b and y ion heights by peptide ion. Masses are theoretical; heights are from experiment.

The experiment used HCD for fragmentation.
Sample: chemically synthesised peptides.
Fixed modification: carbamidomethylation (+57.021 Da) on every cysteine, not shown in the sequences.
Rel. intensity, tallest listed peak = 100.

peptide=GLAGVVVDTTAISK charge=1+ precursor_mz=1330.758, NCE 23
[
398.24(8%) (b5)
497.31(14%) (b6)
519.31(13%) (y5)
596.38(18%) (b7)
620.36(58%) (y6)
735.39(27%) (y7)
812.45(10%) (b9)
834.46(26%) (y8)
913.50(17%) (b10)
933.53(14%) (y9)
984.54(54%) (b11)
1097.62(100%) (b12)
]

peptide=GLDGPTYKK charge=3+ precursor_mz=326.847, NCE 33
[
147.11(58%) (y1)
171.11(46%) (b2)
275.21(65%) (y2)
286.14(3%) (b3)
318.69(63%) (y5++)
347.20(37%) (y6++)
404.71(8%) (y7++)
438.27(53%) (y3)
539.32(100%) (y4)
636.37(31%) (y5)
693.39(18%) (y6)
]

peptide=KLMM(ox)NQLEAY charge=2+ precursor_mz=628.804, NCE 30
[
182.08(100%) (y1)
242.19(3%) (b2)
253.12(58%) (y2)
317.66(4%) (b5++)
373.23(5%) (b3)
381.69(18%) (b6++)
438.23(12%) (b7++)
502.75(8%) (b8++)
520.26(6%) (b4)
538.27(2%) (b9++)
762.36(38%) (b6)
875.45(28%) (b7)
1004.49(46%) (b8)
1075.53(24%) (b9)
]